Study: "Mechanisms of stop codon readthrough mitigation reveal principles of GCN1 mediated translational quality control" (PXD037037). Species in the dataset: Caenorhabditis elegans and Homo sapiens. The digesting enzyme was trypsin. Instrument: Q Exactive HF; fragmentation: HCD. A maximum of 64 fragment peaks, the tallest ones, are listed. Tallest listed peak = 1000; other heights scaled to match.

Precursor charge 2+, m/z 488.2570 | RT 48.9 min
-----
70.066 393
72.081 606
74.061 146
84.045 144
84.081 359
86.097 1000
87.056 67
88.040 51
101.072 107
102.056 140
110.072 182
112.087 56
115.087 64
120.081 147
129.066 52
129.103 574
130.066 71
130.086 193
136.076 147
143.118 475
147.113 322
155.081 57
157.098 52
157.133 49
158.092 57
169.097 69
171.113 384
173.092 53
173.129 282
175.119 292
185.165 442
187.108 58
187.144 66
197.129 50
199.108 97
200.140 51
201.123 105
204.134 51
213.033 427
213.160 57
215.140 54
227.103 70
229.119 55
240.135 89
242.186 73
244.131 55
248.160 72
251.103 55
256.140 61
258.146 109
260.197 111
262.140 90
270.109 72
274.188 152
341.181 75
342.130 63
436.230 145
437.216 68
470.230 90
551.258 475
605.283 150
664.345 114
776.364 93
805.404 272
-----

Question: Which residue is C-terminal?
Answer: Arginine [R].

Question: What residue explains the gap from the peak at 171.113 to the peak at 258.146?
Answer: The difference is 87.033, which corresponds to serine (S), residue mass 87.032.

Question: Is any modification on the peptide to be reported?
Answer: Yes - carbamidomethylation on C6.

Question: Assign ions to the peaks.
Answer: 175.119 y1, 605.283 y5, 805.404 y7, 171.113 b2, 258.146 b3, 158.092 y1-17, 240.135 b3-18, 143.118 a2, 72.081 Imm-V, 86.097 Imm-L/I, 87.056 Imm-N, 112.087 Imm-R-17

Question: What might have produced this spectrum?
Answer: AVSINC[Carbamidomethyl]VGR
Match confidence: high, 90%
Runners-up: n/a

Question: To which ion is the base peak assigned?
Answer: The peak at m/z 86.097 is Imm-L/I: the immonium ion of leucine or isoleucine.